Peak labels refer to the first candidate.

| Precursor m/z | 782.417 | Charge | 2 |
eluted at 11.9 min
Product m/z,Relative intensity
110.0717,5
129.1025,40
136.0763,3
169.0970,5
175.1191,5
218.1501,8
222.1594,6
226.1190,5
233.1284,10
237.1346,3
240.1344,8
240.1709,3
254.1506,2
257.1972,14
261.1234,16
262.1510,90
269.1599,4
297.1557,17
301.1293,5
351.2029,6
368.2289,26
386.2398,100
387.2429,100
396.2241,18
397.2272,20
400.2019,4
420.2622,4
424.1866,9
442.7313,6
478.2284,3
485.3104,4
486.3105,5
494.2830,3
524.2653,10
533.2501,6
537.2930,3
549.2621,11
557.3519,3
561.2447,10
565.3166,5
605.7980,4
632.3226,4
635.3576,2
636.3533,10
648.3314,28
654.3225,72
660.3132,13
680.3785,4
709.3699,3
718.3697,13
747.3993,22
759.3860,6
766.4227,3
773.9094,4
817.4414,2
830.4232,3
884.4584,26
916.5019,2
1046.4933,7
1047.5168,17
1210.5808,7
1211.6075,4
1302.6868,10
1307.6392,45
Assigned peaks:
mz,ion
175.1191,y1 +R
262.1510,y2 +S
478.2284,y4 +TD
549.2621,y5 +A
648.3314,y6 +V
747.3993,y7 +V
884.4584,y8 +H
442.7313,y8++
1047.5168,y9 +Y
524.2653,y9++
1210.5808,y10 +Y
605.7980,y10++
1307.6392,y11 +P
654.3225,y11++
718.3697,y12++ +K
257.1972,b2 +KK
680.3785,b5 +PYY
817.4414,b6 +H
916.5019,b7 +V
1302.6868,b11
709.3699,y12-H2O++
240.1709,b2-NH3
773.9094,p-NH3++
233.1284,int. PY-CO
237.1346,int. HV
261.1234,int. PY
301.1293,int. YH
424.1866,int. PYY
561.2447,int. PYYH
660.3132,int. PYYHV
759.3860,int. PYYHVV
110.0717,imm H
136.0763,imm Y
Putative peptide: KKPYYHVVATDSR 99%
Modifications: none
Chemical formula: C71H110N20O20
Cleavages seen: 11 of 12
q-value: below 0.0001
Protein match: Small ribosomal subunit protein bS16 (rpsP, Q1D6I5)
Location: 14-26
Protein's organism: Myxococcus xanthus
Order taken from the database: T10-D11

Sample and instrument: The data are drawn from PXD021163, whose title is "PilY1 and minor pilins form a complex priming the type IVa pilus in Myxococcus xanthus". Sample organism: Myxococcus xanthus DK 1622. Conditions of this sample: strain: DK1622 derivative. Protease for the digest: trypsin. The spectra were recorded on Q Exactive.